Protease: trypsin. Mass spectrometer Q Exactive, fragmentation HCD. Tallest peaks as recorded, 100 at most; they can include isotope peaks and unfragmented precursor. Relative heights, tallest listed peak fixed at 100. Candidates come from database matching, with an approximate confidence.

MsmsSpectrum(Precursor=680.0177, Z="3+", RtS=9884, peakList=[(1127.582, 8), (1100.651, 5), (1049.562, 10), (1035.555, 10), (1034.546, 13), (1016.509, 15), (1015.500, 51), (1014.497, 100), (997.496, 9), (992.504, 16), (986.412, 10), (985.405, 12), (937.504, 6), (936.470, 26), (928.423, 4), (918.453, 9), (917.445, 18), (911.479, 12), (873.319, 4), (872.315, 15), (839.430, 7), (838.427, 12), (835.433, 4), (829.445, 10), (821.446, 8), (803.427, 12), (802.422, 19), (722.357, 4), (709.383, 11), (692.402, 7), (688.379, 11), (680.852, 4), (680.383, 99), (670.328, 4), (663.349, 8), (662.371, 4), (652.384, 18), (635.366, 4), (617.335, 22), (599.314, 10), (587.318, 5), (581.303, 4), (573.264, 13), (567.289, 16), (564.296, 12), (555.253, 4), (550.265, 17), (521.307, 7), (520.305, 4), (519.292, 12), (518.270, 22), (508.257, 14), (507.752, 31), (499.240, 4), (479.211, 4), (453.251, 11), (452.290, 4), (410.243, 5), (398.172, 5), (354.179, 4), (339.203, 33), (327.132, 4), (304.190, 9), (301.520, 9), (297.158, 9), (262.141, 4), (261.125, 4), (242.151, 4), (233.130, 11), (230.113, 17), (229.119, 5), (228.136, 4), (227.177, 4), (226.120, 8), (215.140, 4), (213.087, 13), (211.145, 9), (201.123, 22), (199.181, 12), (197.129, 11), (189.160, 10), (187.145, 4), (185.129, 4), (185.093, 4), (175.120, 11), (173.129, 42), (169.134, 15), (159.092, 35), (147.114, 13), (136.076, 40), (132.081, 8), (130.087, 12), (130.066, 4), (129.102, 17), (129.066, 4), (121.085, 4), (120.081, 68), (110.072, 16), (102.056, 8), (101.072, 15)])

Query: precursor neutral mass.
It comes to 2037.031 Da, via (m/z − 1.00728) × 3.

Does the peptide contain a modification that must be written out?
None to report.

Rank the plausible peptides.
  SLWDAPLQIPDNAVNTQR, 0.99

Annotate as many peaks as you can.
1014.50 → y9
1015.50 → y9 isotope
173.13 → a2
159.09 → immonium W
339.20 → PLQ internal
507.75 → y9++
518.27 → y4
201.12 → b2
617.34 → y5
802.42 → y7
917.45 → y8
1016.51 → y9 2nd isotope
101.07 → immonium Q
508.26 → y9++ isotope
573.26 → b5
911.48 → b8
803.43 → y7 isotope
564.30 → y10++
175.12 → y1
688.38 → y6
918.45 → y8 isotope
1127.58 → y10
410.24 → APLQ internal
398.17 → PDNA internal
452.29 → PLQI internal
499.24 → y9-NH3++
327.13 → PDN internal
670.33 → b6
555.25 → b5-H2O

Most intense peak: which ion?
m/z 1014.497, ion y9, the last 9 residues (PDNAVNTQR), charge 1+.

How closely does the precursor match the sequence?
Expected m/z 680.0166; deviation +1.6 ppm.